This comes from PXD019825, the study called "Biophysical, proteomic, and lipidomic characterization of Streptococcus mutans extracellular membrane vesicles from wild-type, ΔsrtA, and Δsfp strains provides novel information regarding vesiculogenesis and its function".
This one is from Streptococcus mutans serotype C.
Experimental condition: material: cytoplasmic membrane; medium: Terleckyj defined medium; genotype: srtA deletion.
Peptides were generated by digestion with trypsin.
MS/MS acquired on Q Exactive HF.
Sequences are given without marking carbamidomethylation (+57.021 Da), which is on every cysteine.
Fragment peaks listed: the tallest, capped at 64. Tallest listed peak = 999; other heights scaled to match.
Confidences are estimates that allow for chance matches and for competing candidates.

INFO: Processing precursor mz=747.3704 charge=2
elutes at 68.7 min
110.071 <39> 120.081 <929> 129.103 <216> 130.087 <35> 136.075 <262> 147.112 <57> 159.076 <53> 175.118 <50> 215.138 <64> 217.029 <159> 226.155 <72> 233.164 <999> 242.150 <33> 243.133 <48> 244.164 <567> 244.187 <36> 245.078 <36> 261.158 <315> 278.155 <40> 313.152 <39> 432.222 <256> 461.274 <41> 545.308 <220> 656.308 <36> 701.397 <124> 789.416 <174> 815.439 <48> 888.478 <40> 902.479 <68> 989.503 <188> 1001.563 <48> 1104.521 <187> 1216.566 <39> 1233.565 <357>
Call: FLEDSSNGVIGMPK
Estimated confidence: 0.99
Precursor error: +2.1 ppm
Bond coverage: 10 of 13
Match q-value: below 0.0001
Protein match: 5'-nucleotidase C-terminal domain-containing protein (IGS65_002255, A0AAX1K3E7)
Residues: 123-136
Species: Streptococcus mutans
Identified fragments:
110.071 <39> [unknown] 120.081 <929> [Imm-F] 129.103 <216> [y1-H2O] 130.087 <35> [y1-NH3] 136.075 <262> [unknown] 147.112 <57> [y1] 159.076 <53> [unknown] 175.118 <50> [unknown] 215.138 <64> [internal-LE-CO] 217.029 <159> [unknown] 226.155 <72> [y2-H2O] 233.164 <999> [a2] 242.150 <33> [unknown] 243.133 <48> [internal-LE] 244.164 <567> [y2] 244.187 <36> [unknown] 245.078 <36> [unknown] 261.158 <315> [b2] 278.155 <40> [unknown] 313.152 <39> [unknown] 432.222 <256> [y4] 461.274 <41> [unknown] 545.308 <220> [y5] 656.308 <36> [unknown] 701.397 <124> [y7] 789.416 <174> [unknown] 815.439 <48> [y8] 888.478 <40> [unknown] 902.479 <68> [y9] 989.503 <188> [y10] 1001.563 <48> [unknown] 1104.521 <187> [y11] 1216.566 <39> [unknown] 1233.565 <357> [y12]